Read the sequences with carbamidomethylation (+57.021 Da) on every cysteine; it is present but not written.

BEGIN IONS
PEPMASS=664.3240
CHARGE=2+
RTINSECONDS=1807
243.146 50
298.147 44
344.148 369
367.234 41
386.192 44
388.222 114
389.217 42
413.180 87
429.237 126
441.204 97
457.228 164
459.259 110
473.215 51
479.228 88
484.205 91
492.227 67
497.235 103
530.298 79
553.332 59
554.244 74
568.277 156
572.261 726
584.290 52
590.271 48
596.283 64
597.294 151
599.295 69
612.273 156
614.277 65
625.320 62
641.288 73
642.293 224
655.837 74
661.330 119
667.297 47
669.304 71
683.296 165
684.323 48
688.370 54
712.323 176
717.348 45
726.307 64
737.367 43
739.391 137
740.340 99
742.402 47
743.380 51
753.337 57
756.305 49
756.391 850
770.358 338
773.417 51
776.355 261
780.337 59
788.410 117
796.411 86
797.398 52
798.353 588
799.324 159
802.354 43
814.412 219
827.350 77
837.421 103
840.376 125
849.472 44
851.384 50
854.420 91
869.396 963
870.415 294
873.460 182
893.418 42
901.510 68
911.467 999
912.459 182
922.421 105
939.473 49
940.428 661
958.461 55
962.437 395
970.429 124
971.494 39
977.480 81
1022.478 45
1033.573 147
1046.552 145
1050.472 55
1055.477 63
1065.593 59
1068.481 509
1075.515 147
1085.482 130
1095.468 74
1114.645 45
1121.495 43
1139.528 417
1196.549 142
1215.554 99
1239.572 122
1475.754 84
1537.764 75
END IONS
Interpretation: VEDIDPEAAQAGL
Confidence: 99%
Theoretical neutral mass: 1326.6303 Da | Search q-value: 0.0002 | Measured neutral mass: 1326.633 Da | Termini: one end was not made by the enzyme | Order not shown by the fragments: V1-D3
Peak labels: 344.148 b3; 388.222 y4; 429.237 a4; 457.228 b4; 459.259 y5; 497.235 int. PEAAQ; 530.298 y6; 554.244 b5-H2O; 568.277 int. PEAAQA; 572.261 b5; 669.304 b6; 756.391 y8; 770.358 a7; 780.337 b7-H2O; 798.353 b7; 851.384 b8-H2O; 869.396 b8; 922.421 b9-H2O; 940.428 b9; 1050.472 b10-H2O; 1068.481 b10; 1139.528 b11; 1196.549 b12

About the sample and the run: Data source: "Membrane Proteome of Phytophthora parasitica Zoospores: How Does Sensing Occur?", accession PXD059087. The sample was obtained from Phytophthora nicotianae. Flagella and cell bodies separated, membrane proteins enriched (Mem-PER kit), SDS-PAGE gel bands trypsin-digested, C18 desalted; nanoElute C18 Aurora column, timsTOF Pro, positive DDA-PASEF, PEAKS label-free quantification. Sample conditions: material: zoospore flagella membrane fraction; time: zoospore stage; medium: V8 liquid medium, then 2% water agar for 7 days, zoospores released in water; extract: membrane-enriched (Mem-PER), SDS-PAGE gel band in-gel tryptic digest. Protein cleavage by trypsin. Acquisition instrument: timsTOF Pro.